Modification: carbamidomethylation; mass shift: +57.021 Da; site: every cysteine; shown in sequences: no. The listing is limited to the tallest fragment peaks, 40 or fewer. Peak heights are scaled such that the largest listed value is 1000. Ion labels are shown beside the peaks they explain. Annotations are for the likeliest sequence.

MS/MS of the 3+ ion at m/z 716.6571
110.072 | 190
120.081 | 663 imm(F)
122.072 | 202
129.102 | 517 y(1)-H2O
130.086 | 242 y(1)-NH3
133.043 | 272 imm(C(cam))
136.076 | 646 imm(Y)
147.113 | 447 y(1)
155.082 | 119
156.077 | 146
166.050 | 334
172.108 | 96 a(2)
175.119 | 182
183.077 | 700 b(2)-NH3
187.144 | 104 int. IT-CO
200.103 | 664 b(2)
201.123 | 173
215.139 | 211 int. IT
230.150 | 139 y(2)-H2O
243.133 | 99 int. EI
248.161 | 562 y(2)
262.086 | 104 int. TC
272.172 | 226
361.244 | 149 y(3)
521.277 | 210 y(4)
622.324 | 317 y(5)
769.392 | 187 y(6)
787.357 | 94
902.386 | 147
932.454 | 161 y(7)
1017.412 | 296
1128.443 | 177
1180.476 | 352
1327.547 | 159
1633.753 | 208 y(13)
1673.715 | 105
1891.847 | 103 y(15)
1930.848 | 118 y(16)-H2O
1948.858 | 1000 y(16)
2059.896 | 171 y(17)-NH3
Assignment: AQGEEIRSDDDYFTCITK
ID confidence: very high
PTMs: only the fixed ones; Formula: C90H138N24O35S; Mass error: +0.8 ppm; Share of listed intensity explained: 74%; Backbone bonds with an ion: 10 of 17; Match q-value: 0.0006; Neutral mass: 2146.949 Da; Stretches of unproven order: A1-Q2, I6-D11

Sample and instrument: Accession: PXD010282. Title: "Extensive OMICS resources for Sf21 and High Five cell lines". Organisms in this study: Spodoptera frugiperda and Trichoplusia ni. Sample details: strain: Sf21; material: cells; extract: tryptic peptides, high pH reversed-phase prefractionated; method: MaxQuant Andromeda peak list, HCD FTMS. enzyme=trypsin. Charge deconvolution was applied to those fragments whose charge was readable.